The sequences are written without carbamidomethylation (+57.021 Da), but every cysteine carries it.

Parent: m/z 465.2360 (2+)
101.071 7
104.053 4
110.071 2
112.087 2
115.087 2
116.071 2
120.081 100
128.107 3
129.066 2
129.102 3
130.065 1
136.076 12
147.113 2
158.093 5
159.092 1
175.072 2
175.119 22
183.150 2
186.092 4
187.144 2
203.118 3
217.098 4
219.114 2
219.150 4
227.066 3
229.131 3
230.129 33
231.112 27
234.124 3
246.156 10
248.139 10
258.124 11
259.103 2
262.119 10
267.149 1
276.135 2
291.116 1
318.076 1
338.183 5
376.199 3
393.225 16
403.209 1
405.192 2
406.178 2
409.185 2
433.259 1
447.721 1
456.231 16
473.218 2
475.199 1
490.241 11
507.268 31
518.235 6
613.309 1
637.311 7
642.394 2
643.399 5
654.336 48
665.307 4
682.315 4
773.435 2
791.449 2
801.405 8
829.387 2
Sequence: QFFNFAR
Chance of being right: 0.99
Modifications: none
Formula: C45H60N12O10
Calculated mass: 928.4555 Da
Share of listed intensity explained: 67%
Cleavages seen: 6 of 6
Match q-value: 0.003
Order taken from the database: none
Peak labels: 101.071 a1, 112.087 immonium R-NH3, 120.081 immonium F, 158.093 y1-NH3, 175.119 y1, 219.114 FA internal, 229.131 y2-NH3, 234.124 FN-CO internal, 246.156 y2, 248.139 a2, 258.124 b2-H2O, 262.119 FN internal, 276.135 b2, 376.199 y3-NH3, 393.225 y3, 405.192 b3-H2O, 406.178 b3-NH3, 409.185 FFN internal, 456.231 parent-H2O 2+, 490.241 y4-NH3, 507.268 y4, 637.311 y5-NH3, 654.336 y5, 801.405 y6

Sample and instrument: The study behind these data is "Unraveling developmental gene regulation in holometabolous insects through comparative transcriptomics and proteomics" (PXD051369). The sample under study is from Bombyx mori. Recorded for this sample: material: whole animal; time: egg, freshly laid (white); stage: egg. The digesting enzyme was trypsin. Acquired on Orbitrap Exploris 480 with HCD.